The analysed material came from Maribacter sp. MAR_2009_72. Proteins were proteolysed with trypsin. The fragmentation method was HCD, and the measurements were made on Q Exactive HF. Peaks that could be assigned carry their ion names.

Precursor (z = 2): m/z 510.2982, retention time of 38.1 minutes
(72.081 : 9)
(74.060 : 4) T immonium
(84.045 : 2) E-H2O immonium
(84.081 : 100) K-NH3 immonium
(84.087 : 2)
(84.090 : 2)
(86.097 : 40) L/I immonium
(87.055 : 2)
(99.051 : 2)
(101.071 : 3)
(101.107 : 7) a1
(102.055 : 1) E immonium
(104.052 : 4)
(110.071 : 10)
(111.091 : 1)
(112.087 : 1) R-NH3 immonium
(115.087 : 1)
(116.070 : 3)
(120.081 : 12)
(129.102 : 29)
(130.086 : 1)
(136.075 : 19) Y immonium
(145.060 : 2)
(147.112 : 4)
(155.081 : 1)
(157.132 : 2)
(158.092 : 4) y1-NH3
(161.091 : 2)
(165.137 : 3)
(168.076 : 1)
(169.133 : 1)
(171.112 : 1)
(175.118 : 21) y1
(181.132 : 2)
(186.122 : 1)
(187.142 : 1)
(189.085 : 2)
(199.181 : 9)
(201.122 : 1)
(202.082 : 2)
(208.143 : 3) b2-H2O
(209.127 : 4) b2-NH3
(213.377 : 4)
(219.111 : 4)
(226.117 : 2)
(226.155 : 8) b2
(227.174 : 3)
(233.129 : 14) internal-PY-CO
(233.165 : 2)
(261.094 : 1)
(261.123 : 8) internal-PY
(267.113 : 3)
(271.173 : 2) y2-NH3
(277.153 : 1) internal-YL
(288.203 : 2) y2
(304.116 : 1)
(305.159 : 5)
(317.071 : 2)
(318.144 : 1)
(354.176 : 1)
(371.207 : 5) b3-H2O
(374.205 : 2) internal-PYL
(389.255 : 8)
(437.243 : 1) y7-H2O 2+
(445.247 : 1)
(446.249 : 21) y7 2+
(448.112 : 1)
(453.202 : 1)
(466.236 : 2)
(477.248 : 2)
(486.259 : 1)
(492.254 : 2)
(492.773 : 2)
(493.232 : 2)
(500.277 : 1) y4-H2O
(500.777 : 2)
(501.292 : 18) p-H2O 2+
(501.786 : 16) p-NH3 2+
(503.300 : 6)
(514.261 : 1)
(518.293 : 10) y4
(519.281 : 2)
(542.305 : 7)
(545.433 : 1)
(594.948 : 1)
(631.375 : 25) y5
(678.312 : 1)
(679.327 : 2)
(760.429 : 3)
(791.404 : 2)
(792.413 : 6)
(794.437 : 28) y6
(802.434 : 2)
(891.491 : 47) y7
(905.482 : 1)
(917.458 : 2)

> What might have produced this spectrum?
KPYLETIR
Match confidence: 99%